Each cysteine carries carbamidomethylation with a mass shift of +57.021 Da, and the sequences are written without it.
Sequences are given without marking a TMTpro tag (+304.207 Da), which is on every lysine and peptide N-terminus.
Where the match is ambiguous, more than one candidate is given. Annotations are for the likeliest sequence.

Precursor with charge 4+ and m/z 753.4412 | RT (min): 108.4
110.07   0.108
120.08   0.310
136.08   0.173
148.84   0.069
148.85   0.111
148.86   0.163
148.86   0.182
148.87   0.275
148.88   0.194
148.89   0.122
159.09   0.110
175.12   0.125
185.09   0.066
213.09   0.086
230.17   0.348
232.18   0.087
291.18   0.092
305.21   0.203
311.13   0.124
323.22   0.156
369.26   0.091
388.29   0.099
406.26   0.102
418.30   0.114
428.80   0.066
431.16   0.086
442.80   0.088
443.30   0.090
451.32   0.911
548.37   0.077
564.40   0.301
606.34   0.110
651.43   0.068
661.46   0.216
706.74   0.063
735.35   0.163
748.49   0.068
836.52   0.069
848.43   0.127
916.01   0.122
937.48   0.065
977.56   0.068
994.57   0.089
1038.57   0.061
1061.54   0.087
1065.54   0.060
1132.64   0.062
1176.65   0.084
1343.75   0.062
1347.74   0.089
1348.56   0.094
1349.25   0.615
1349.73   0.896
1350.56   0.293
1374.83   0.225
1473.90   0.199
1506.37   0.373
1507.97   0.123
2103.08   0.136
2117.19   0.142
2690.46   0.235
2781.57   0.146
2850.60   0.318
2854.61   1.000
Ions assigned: 451.32 y1 +K; 564.40 y2 +L; 661.46 y3 +P; 748.49 y4 +S; 369.26 b1^2 +K; 442.80 b2^2 +F; 1374.83 b6; 1473.90 b7 +V; 120.08 imm F; 136.08 imm Y; 305.21 cleaved tag; 443.30 b2^2+i
Leading candidate: KFVVYEVLREDEFSPLK, 0.99
Modifications: only the fixed ones
Chemical formula: C123[13C]21H227N25[15N]6O37
Theoretical neutral mass: 3009.7361 Da
Explained intensity: 25%
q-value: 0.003
Protein: UDP-N-acetylhexosamine pyrophosphorylase (Uap1, Q91YN5)
Protein positions: 391-407
Organism: Mus musculus

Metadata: The material is from Mus musculus. Recorded for this sample: material: chondrocytes; extract: total protein (unenriched); fraction: 03. Enzymatic digestion was performed using trypsin. Data acquired on Orbitrap Fusion Lumos.